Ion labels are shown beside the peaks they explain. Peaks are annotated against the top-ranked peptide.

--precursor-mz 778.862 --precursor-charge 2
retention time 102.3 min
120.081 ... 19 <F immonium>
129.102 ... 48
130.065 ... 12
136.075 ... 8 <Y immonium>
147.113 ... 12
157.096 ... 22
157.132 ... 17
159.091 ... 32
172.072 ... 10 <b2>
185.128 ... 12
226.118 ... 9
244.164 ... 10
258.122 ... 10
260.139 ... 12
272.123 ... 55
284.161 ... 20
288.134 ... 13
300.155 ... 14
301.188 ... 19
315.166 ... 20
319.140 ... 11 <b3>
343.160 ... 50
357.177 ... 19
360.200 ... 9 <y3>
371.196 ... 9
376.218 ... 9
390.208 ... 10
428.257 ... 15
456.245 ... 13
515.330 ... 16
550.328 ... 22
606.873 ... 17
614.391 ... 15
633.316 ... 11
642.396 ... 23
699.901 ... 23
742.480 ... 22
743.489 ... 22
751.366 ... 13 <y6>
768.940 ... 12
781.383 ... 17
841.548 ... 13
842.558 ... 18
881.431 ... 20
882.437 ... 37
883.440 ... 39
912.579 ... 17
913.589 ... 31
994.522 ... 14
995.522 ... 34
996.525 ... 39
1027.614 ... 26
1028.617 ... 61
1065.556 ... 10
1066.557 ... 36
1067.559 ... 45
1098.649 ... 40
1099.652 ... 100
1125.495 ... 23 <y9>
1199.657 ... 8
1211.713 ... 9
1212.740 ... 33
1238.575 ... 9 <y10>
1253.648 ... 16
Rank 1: GNFIDMQYLDANR (0.90)
Elemental formula: C67H101N19O22S; Monoisotopic mass: 1555.7089 Da; Share of listed intensity explained: 7%; Backbone bonds with an ion: 5 of 12; Protein: Elongation factor 4 (lepA, A0ABM5LZF6); Position in protein: 437-449; Neutral mass: 1555.709 Da
Further peaks fit a co-eluting peptide: GVDALADAVKVTLGPK [z=2] - y1 147.11, b2 157.10, y2 244.16, b3 272.12, y3 301.19, b4 343.16, b5 456.25, y7 742.48, y8 841.55, y10 1027.61, y11 1098.65

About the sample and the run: The sample derives from Bacillus atrophaeus ATCC 9372. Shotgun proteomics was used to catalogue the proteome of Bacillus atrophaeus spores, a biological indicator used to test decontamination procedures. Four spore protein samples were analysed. Enzymatic digestion was performed using trypsin. Instrument: Q Exactive HF.